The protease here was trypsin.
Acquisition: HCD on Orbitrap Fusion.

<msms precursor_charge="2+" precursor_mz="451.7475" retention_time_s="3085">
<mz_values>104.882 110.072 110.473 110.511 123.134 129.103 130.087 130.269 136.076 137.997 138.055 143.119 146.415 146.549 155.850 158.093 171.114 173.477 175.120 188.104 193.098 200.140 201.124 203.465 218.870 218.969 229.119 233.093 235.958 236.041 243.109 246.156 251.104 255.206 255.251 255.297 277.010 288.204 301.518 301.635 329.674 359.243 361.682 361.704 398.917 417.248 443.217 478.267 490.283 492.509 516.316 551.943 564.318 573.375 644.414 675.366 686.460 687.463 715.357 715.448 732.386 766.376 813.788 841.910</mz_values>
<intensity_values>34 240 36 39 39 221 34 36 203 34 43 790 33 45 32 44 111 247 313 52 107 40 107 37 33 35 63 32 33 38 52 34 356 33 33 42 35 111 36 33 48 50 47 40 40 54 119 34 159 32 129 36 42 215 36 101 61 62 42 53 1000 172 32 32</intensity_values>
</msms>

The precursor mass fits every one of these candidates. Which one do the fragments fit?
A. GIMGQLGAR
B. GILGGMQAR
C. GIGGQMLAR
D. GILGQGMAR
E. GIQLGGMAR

Answer: C

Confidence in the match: very high, 99%
Fragment annotation: 143.119 is a2, 158.093 is y1-17, 171.114 is b2, 175.120 is y1, 200.140 is a3, 243.109 is int. GGQ, 246.156 is y2, 329.674 is y6-17^2, 359.243 is y3, 490.283 is y4, 675.366 is y6, 715.357 is y7-17, 732.386 is y7
Further peaks fit a co-eluting peptide: DYVEEAKVELR (3+, m/z 450.90): 288.204 is y2, 417.248 is y3, 516.316 is y4, 644.414 is y5, 715.448 is y6